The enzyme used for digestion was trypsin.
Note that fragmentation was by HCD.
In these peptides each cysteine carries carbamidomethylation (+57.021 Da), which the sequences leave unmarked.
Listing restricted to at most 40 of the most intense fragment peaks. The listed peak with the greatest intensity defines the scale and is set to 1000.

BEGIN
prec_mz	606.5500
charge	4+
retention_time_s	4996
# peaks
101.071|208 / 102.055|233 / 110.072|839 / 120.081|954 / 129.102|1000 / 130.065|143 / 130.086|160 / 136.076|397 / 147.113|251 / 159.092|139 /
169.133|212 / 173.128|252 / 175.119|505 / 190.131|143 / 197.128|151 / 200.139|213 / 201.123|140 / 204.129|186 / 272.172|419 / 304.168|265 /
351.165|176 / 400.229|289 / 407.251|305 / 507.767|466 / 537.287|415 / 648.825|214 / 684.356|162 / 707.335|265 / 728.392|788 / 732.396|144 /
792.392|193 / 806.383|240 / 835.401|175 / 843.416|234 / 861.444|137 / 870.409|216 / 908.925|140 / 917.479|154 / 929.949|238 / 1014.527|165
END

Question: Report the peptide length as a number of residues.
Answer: A total of 19 residues.

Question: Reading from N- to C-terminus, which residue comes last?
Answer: The residue is arginine (R).

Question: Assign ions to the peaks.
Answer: 175.119 [y1 +R], 272.172 [y2 +P], 400.229 [y3 +Q], 537.287 [y4 +H], 684.356 [y5 +F], 835.401 [y13 2+], 908.925 [y14 2+ +F], 407.251 [b3 +RLH], 204.129 [b3 2+], 304.168 [b5 2+ +AE], 648.825 [b11 2+], 806.383 [b13 2+ +WE], 870.409 [b14 2+ +Q], 101.071 [imm Q], 102.055 [imm E], 110.072 [imm H], 120.081 [imm F], 159.092 [imm W]

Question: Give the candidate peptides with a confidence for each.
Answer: RLHAEFAAERDWEQFHQPR
Chance of being right: 99%

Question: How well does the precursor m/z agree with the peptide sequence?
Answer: The theoretical value, m/z 606.5493, yields a relative error of +1.2 ppm.